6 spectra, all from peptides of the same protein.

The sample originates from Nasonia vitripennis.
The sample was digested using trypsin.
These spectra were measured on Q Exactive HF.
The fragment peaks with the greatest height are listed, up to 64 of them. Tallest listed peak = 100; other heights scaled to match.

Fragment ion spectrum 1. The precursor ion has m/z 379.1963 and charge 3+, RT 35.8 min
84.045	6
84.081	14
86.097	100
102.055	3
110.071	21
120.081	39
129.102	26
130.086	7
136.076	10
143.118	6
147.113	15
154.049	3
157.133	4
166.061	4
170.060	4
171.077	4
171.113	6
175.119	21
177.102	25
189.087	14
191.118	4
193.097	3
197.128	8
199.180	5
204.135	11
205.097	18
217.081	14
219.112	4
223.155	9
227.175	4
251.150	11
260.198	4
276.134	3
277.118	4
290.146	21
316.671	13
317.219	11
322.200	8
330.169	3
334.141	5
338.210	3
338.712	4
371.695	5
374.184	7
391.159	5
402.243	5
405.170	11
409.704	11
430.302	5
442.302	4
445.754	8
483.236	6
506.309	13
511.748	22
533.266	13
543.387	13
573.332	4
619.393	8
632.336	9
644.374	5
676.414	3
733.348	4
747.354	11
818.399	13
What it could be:
  LGFADVKDDR 0.99
Marked peaks:
84.081,imm. K-NH3
86.097,imm. L/I
120.081,imm. F
143.118,a2
171.113,b2
175.119,y1
177.102,internal GF-CO
191.118,internal FA-CO
205.097,internal GF
219.112,internal FA
276.134,internal GFA
290.146,y2
316.671,y5²⁺
334.141,internal FAD
374.184,y6²⁺
391.159,internal GFAD
405.170,y3
409.704,y7²⁺
483.236,y8²⁺
511.748,y9²⁺
533.266,y4
632.336,y5
818.399,y7

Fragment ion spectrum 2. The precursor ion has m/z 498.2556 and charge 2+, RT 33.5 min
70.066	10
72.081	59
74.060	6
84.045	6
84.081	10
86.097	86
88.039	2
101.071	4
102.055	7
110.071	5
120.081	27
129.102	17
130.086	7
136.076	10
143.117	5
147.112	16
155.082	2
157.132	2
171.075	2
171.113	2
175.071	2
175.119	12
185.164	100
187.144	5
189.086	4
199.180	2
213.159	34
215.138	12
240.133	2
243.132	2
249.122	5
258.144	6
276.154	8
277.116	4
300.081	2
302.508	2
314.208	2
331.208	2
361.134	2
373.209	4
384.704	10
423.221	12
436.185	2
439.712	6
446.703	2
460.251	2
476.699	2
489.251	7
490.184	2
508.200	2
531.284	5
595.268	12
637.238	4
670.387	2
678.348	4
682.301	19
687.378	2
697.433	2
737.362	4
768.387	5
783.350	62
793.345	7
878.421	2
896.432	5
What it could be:
  VLTSGDFEK 0.99
Marked peaks:
72.081,imm. V
74.060,imm. T
84.045,imm. E-H2O
84.081,imm. K-NH3
86.097,imm. L/I
88.039,imm. D
102.055,imm. E
120.081,imm. F
129.102,y1-H2O
130.086,y1-NH3
147.112,y1
171.075,internal TS-H2O
185.164,a2
187.144,internal LT-CO
189.086,internal TS
213.159,b2
215.138,internal LT
249.122,internal FE-CO
258.144,y2-H2O
276.154,y2
277.116,internal FE
314.208,b3
361.134,internal TSGD
423.221,y3
439.712,y8-H2O²⁺
489.251,prec-H2O²⁺
595.268,y5
682.301,y6
783.350,y7
878.421,y8-H2O
896.432,y8

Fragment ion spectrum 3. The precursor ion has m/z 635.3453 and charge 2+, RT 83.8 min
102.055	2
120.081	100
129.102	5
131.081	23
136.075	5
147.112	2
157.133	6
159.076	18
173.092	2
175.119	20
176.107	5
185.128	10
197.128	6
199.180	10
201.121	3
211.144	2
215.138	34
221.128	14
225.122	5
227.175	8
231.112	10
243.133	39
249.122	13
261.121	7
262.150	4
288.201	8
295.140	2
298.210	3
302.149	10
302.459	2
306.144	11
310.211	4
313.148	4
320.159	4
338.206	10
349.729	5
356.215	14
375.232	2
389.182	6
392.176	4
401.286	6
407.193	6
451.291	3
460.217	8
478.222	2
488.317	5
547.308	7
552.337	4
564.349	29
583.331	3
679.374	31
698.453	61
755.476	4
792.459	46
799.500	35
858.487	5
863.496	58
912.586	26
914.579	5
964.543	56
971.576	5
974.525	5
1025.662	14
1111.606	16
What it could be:
  SAFTALDYLIR 0.99
Marked peaks:
120.081,imm. F
131.081,a2
136.075,imm. Y
157.133,internal AL-CO
159.076,b2
173.092,internal TA
175.119,y1
185.128,internal AL
199.180,internal LI-CO
221.128,internal FT-CO
227.175,internal LI
231.112,internal FT-H2O
249.122,internal FT
288.201,y2
302.149,internal AFT-H2O
306.144,b3
320.159,internal AFT
389.182,b4-H2O
401.286,y3
407.193,b4
460.217,b5-H2O
547.308,y9-H2O²⁺
564.349,y4
679.374,y5
792.459,y6
863.496,y7
964.543,y8
1111.606,y9
Looks chimeric with: ELLLTPILISR, charge 2, m/z 634.40; its peaks: b2 243.133, y2 262.150, b3 356.215, y3 375.232, y4 488.317, y6 698.453, y7 799.500, y8 912.586

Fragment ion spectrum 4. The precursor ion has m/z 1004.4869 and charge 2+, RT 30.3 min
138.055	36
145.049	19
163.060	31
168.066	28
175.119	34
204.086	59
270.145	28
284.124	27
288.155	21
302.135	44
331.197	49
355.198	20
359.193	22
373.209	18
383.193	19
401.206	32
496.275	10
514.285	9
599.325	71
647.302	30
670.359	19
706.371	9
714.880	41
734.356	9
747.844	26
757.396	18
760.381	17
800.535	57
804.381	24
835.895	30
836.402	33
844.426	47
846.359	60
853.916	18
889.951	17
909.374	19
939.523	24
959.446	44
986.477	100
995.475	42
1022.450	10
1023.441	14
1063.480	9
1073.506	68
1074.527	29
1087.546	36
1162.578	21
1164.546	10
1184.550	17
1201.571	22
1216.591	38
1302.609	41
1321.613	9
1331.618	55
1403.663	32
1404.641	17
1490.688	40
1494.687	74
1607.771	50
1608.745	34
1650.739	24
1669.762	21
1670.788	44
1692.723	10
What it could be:
  ETAVLYDEKDSSAPAQQR 0.99
Marked peaks:
175.119,y1
284.124,b3-H2O
302.135,b3
373.209,a4
383.193,b4-H2O
401.206,b4
496.275,b5-H2O
514.285,b5
599.325,y5
670.359,y6
747.844,y13²⁺
757.396,y7
804.381,y14²⁺
844.426,y8
853.916,y15²⁺
959.446,y9
995.475,prec-H2O²⁺
1087.546,y10
1164.546,b10
1216.591,y11
1331.618,y12
1494.687,y13
1607.771,y14

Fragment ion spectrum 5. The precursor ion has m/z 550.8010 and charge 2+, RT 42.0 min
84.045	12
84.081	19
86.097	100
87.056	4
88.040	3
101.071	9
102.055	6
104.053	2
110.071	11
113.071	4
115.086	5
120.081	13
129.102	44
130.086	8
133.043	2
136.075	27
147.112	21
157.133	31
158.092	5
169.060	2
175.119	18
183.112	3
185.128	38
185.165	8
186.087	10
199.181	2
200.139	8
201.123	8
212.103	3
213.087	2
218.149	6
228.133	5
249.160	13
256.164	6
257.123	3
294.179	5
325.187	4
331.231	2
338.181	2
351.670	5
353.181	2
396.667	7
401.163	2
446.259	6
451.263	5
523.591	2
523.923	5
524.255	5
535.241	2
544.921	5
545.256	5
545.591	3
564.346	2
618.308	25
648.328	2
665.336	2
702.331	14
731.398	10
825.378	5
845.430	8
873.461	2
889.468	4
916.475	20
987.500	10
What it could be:
  IAANLGDDIAK 0.99
Marked peaks:
84.081,imm. K-NH3
86.097,imm. L/I
87.056,imm. N
88.040,imm. D
129.102,y1-H2O
130.086,y1-NH3
147.112,y1
157.133,a2
158.092,internal AN-CO
185.128,b2
186.087,internal AN
200.139,y2-H2O
201.123,y2-NH3
218.149,y2
228.133,internal NL
256.164,b3
257.123,internal AAN
331.231,y3
353.181,b4-NH3
401.163,internal LGDD
446.259,y4
618.308,y6
731.398,y7
845.430,y8
916.475,y9
987.500,y10

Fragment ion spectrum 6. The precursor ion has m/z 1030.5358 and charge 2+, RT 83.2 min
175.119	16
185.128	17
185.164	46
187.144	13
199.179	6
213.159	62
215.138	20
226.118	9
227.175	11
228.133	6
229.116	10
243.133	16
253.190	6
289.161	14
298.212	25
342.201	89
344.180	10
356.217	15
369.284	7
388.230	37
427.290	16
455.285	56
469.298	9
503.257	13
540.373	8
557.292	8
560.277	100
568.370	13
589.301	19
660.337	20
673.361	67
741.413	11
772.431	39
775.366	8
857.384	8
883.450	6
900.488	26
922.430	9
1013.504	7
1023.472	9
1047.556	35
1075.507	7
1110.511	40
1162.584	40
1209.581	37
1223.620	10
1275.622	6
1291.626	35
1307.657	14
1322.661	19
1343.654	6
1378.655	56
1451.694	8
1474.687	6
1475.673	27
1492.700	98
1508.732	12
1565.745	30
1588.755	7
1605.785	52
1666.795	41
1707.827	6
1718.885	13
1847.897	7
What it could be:
  LVELLNSEDFQVIGDVNR 0.99
Marked peaks:
175.119,y1
185.164,a2
199.179,internal LL-CO
213.159,b2
215.138,internal EL-CO
227.175,internal LL
228.133,internal LN
229.116,internal VE
243.133,internal EL
289.161,y2
342.201,b3
356.217,internal ELL
388.230,y3
427.290,a4
455.285,b4
503.257,y4
540.373,a5
560.277,y5
568.370,b5
673.361,y6
772.431,y7
900.488,y8
1013.504,b9
1047.556,y9
1162.584,y10
1291.626,y11
1378.655,y12
1474.687,y13-H2O
1475.673,y13-NH3
1492.700,y13
1588.755,y14-NH3
1605.785,y14
1847.897,y16

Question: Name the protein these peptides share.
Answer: Aminopeptidase N (A0A7M7QIJ2).